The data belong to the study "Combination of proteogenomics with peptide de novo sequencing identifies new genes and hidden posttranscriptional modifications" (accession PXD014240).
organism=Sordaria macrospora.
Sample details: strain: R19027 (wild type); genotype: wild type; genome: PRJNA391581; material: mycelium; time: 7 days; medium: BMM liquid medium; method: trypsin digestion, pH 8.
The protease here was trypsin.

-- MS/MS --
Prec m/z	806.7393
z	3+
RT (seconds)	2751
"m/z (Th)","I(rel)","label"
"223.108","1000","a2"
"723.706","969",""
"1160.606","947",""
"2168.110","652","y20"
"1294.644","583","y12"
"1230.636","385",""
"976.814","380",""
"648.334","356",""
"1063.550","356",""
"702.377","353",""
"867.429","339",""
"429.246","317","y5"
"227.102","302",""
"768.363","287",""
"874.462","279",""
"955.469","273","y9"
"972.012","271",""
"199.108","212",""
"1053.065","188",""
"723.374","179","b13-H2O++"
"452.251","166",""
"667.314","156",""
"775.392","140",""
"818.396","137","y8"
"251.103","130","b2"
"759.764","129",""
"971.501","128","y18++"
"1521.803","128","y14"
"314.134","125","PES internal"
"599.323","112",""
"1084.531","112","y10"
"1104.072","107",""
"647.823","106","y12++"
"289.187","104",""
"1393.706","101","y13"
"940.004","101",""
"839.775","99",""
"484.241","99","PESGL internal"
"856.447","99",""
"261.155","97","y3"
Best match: SYPESGLYKVPLEHEM[Oxidation]LPAGGK
Posterior probability: 90%
Chemical formula: C109H168N26O34S
Mass error: +1.0 ppm
Matched intensity: 38%
Backbone bonds with an ion: 10 of 21
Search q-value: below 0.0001
Protein: Uncharacterized protein (SMACR_08759, A0A8S8ZF92)
Species: Sordaria macrospora
Measured neutral mass: 2417.196 Da
Stretches of unproven order: S1-Y2, P3-E4, S5-Y8, P11-L12, E15-L17, P18-A19, G20-K22